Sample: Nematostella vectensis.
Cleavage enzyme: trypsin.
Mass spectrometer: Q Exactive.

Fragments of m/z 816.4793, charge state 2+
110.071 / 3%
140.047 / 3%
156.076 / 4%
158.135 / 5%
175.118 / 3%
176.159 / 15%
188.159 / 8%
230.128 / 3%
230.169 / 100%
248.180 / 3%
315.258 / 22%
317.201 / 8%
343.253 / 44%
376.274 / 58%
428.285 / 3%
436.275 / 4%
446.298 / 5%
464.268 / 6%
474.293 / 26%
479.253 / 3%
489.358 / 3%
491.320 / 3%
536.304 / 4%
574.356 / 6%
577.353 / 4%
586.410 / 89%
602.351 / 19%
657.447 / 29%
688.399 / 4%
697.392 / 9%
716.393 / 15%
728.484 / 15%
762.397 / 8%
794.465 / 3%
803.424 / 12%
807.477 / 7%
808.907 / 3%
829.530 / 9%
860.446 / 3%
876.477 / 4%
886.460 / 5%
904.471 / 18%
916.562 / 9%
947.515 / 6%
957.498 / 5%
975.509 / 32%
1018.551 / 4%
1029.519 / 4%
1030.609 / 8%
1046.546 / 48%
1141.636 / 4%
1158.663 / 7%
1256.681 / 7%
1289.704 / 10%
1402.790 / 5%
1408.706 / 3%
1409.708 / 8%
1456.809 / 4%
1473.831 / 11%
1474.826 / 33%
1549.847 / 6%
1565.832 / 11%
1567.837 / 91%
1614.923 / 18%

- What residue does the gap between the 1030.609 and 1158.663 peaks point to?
  The interval measures 128.054 and matches glutamine (Q), residue mass 128.059.

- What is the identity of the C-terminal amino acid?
  K = lysine.

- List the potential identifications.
  [TMT6plex]-LMQNSTAAPIK[TMT6plex]
Confidence: 99%

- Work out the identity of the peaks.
  230.17 [cleaved tag] | 315.26 [a1] | 343.25 [b1] | 376.27 [y1] | 446.30 [a2] | 474.29 [b2] | 489.36 [y2] | 574.36 [a3] | 586.41 [y3] | 602.35 [b3] | 657.45 [y4] | 688.40 [a4] | 716.39 [b4] | 728.48 [y5] | 803.42 [b5] | 807.48 [precursor-H2O++] | 829.53 [y6] | 876.48 [a6] | 886.46 [b6-H2O] | 904.47 [b6] | 916.56 [y7] | 947.52 [a7] | 957.50 [b7-H2O] | 975.51 [b7] | 1018.55 [a8] | 1029.52 [b8-NH3] | 1030.61 [y8] | 1046.55 [b8] | 1141.64 [y9-NH3] | 1158.66 [y9] | 1256.68 [b10] | 1289.70 [y10]

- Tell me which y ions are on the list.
  y1, y2, y3, y4, y5, y6, y7, y8, y9 and y10.

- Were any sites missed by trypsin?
  No, none.